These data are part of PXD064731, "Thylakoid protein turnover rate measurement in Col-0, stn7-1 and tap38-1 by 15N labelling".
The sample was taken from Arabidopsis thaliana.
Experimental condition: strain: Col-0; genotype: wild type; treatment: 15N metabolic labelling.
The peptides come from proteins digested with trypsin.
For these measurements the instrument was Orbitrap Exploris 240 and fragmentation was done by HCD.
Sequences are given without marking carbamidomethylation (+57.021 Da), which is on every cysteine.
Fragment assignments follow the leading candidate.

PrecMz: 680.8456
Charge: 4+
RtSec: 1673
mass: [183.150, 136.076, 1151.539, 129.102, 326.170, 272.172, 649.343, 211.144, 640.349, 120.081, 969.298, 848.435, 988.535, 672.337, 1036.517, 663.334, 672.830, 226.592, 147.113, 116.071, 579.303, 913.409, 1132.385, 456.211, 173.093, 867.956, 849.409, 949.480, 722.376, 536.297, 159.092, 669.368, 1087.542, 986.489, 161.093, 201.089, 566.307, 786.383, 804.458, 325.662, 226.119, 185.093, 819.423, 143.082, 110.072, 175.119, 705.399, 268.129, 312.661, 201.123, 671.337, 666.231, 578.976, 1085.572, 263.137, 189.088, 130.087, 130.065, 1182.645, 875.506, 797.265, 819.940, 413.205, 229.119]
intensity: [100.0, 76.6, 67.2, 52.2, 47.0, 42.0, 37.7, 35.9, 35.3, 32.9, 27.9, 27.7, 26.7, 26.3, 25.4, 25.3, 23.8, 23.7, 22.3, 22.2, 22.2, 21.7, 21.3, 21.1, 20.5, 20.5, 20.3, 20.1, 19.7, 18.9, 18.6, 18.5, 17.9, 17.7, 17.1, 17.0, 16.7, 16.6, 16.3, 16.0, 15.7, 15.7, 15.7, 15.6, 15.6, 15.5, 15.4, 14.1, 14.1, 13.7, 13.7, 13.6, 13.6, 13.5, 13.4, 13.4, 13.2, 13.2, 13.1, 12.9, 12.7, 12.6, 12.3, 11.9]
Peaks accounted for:
  147.11 y1+
  804.46 y7+
  988.54 y9+
  1085.57 y10+
  1182.65 y11+
  640.35 y12++
  819.42 y16++
  867.96 y17++
  578.98 y17+++
  201.09 b2+
  672.34 b6+
  786.38 b7+
  986.49 b9+
  129.10 y1-H2O+
  130.09 y1-NH3+
  173.09 a2+
ID: AEDIDKNISPPSSSPPPPSAEEVTKK
How sure: 90%
Chemical formula: C117H190N30O44; Explained intensity: 23%; Cleavages seen: 11 of 25; Observed mass: 2719.353 Da; Order not shown by the fragments: A1-E2, D3-K6, I8-S9, P11-S14, P18-S19, A20-K25